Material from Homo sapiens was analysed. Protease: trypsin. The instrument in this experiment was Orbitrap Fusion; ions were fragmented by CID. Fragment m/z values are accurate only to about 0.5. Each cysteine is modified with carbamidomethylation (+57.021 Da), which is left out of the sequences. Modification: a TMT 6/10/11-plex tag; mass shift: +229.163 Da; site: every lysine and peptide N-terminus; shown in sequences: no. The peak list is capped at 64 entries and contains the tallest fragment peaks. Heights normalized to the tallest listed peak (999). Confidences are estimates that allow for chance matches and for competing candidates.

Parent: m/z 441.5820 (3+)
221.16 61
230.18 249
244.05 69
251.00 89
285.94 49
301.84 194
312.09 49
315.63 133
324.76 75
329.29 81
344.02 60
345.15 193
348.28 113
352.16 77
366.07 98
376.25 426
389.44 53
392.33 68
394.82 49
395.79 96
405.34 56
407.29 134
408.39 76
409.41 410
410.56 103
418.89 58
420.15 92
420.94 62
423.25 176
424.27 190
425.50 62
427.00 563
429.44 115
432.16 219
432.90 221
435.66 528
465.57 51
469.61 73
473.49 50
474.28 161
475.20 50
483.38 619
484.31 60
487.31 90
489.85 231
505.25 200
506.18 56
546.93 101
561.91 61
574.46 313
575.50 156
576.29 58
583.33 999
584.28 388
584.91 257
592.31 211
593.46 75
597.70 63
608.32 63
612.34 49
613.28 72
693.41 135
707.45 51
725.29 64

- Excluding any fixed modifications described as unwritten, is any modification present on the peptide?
  No, none.

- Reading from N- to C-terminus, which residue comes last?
  K, that is, lysine.

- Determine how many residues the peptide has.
  Its length is 7 residues.

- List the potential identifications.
  DRETSEK - 99%

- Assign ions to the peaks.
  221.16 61 unknown
230.18 249 unknown
244.05 69 unknown
251.00 89 unknown
285.94 49 unknown
301.84 194 unknown
312.09 49 unknown
315.63 133 b3²⁺
324.76 75 unknown
329.29 81 unknown
344.02 60 unknown
345.15 193 b1
348.28 113 unknown
352.16 77 unknown
366.07 98 b4²⁺
376.25 426 y1
389.44 53 unknown
392.33 68 unknown
394.82 49 unknown
395.79 96 unknown
405.34 56 unknown
407.29 134 unknown
408.39 76 unknown
409.41 410 b5²⁺
410.56 103 unknown
418.89 58 unknown
420.15 92 unknown
420.94 62 unknown
423.25 176 unknown
424.27 190 unknown
425.50 62 unknown
427.00 563 unknown
429.44 115 unknown
432.16 219 unknown
432.90 221 unknown
435.66 528 precursor-H2O³⁺
465.57 51 unknown
469.61 73 unknown
473.49 50 unknown
474.28 161 b6²⁺
475.20 50 unknown
483.38 619 unknown
484.31 60 unknown
487.31 90 y2-H2O
489.85 231 y6²⁺
505.25 200 y2
506.18 56 y2 isotope
546.93 101 unknown
561.91 61 unknown
574.46 313 unknown
575.50 156 unknown
576.29 58 unknown
583.33 999 unknown
584.28 388 unknown
584.91 257 unknown
592.31 211 y3
593.46 75 y3 isotope
597.70 63 unknown
608.32 63 unknown
612.34 49 b3-H2O
613.28 72 b3-NH3
693.41 135 y4
707.45 51 unknown
725.29 64 unknown

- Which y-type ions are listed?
  y1, y2, y3, y4 and y6.

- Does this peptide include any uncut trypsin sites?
  1, after R2.